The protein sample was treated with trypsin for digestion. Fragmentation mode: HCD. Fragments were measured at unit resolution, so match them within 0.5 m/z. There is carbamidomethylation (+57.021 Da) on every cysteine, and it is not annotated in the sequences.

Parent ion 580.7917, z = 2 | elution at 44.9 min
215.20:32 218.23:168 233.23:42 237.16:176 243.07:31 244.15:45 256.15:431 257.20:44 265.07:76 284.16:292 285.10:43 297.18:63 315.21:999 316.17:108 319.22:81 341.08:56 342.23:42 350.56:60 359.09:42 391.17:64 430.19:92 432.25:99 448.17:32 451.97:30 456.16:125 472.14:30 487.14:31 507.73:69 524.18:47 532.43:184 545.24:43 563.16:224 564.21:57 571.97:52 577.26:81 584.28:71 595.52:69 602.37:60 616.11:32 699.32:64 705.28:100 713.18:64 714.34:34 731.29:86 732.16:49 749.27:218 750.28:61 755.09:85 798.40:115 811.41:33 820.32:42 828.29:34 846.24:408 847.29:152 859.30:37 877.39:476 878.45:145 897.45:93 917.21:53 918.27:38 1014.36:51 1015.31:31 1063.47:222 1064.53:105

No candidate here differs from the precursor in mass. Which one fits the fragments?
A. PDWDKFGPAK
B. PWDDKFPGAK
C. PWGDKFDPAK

It's C: PWGDKFDPAK.

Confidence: 99%
What each peak is: 218.23 (y2); 256.15 (a2); 284.16 (b2); 297.18 (y3-H2O); 315.21 (y3); 341.08 (b3); 430.19 (y4); 456.16 (b4); 532.43 (y9++); 577.26 (y5); 584.28 (b5); 705.28 (y6); 731.29 (b6); 732.16 (b6 iso1); 820.32 (y7); 828.29 (b7-H2O); 846.24 (b7); 847.29 (b7 iso1); 859.30 (y8-H2O); 877.39 (y8); 878.45 (y8 iso1); 1014.36 (b9); 1015.31 (b9 iso1); 1063.47 (y9); 1064.53 (y9 iso1)